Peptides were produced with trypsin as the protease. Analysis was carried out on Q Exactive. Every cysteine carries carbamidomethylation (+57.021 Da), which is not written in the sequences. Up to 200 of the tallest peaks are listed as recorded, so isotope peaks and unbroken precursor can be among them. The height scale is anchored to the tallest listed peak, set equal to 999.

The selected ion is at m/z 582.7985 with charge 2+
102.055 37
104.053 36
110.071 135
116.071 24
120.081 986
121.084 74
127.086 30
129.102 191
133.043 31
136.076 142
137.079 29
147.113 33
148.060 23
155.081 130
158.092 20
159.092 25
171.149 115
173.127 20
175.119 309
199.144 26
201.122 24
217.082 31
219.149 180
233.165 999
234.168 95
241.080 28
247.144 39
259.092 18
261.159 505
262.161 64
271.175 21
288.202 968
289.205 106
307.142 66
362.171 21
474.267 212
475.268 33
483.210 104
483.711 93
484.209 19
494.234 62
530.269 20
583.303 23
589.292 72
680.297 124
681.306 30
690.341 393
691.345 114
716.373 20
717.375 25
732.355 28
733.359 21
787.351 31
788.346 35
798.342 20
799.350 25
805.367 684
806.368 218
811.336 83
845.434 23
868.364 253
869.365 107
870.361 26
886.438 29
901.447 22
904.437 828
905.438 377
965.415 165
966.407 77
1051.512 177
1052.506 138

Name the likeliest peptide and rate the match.
- IFVDTDADIR: 0.99

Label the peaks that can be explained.
ion	m/z
a2	233.165
imm. F	120.081
y2	288.202
y8	904.437
y7	805.367
b2	261.159
y6	690.341
y8 13C	905.438
y1	175.119
y7 13C	806.368
y4	474.267
internal-FV-CO	219.149
y9	1051.512
y9 13C	1052.506
y6 13C	691.345
y2 13C	289.205
a2 13C	234.168
imm. F 13C	121.084
y5	589.292
b2 13C	262.161
internal-FV	247.144
y7-NH3	788.346
y4 13C	475.268
internal-DT	217.082
y7-H2O	787.351
internal-FVD	362.171
y2-NH3	271.175
y1-NH3	158.092

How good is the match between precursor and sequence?
The deviation from the calculated m/z of 582.7984 is +0.2 ppm.